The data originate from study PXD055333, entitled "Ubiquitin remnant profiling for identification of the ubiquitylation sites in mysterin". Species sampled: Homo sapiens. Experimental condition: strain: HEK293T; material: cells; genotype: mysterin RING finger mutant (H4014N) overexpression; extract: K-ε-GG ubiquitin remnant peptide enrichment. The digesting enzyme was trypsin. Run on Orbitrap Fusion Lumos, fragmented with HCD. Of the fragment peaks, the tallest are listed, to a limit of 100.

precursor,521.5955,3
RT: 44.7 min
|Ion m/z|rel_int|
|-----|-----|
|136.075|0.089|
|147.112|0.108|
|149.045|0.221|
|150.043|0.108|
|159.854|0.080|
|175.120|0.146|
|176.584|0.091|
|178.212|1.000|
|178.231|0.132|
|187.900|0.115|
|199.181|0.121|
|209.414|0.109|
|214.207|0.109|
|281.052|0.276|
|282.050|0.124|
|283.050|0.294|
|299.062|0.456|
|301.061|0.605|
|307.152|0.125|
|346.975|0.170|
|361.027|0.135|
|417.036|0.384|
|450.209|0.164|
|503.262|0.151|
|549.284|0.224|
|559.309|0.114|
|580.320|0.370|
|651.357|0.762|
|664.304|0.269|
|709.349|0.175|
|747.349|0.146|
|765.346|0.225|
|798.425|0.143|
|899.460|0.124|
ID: HGPTGVDTFAYK[+114.0429]R [99%]
Mods: a diglycine remnant of ubiquitin on K12; Molecular formula: C69H103N21O21; Monoisotopic mass: 1561.7637 Da; Precursor error: +0.6 ppm; Protein: Puratrophin-1 (PLEKHG4, Q58EX7); Precursor neutral mass: 1561.765 Da
Peak annotations: y1 = 175.120, y3 = 580.320, y4 = 651.357, y5 = 798.425, b5 = 450.209, b7 = 664.304, b8 = 765.346, b8-H2O = 747.349, imm Y = 136.075